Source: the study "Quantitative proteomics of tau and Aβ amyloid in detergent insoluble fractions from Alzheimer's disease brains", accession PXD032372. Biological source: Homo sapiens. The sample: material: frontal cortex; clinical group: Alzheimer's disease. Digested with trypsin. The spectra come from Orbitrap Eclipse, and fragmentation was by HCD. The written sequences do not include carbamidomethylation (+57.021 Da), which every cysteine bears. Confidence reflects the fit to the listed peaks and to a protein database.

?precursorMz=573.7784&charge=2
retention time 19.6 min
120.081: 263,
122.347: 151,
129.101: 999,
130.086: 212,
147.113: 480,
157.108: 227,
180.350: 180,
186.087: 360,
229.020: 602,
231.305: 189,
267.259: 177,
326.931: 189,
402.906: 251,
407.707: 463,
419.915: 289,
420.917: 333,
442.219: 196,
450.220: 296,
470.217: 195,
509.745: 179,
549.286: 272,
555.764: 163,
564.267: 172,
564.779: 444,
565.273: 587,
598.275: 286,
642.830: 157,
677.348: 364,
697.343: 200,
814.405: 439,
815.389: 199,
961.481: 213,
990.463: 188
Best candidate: ANFHQVSSEK - secure
Molecular formula: C49H75N15O17; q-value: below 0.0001; Protein: Kinase non-catalytic C-lobe domain-containing protein 1 (KNDC1, Q76NI1); Neutral mass: 1145.542 Da; Order not shown by the fragments: A1-N2, S7-E9
Fragment annotation: y1-H2O (129.101), prec-NH3++ (565.273), y1 (147.113), y7++ (407.707), prec-H2O++ (564.779), y7 (814.405), y6 (677.348), b2 (186.087), y4 (450.220), b5 (598.275), y5 (549.286), Imm-F (120.081), y8 (961.481), y1-NH3 (130.086), b6 (697.343), a4 (442.219), b4 (470.217)